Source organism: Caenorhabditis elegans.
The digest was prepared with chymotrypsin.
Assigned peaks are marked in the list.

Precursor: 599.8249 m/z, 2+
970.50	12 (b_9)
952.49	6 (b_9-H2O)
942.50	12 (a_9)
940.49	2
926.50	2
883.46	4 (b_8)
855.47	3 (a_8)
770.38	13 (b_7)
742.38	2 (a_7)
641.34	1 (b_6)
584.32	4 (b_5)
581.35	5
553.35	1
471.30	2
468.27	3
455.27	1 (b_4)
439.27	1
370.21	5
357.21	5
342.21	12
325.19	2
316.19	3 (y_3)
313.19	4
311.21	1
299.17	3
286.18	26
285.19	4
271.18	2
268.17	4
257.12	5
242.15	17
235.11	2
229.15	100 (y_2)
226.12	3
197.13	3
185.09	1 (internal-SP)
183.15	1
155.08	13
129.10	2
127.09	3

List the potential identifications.
1) NRAIEGELSPL (high)

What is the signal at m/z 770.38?
m/z 770.38 = b_7; the first 7 residues (NRAIEGE), charge 1+.

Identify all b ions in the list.
b4, b5, b6, b7, b8 and b9.

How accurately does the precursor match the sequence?
A theoretical m/z of 599.8250 puts the error at -0.1 ppm.

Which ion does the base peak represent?
The peak at m/z 229.15 is the ion y_2, which here means the last 2 residues (PL), charge 1+.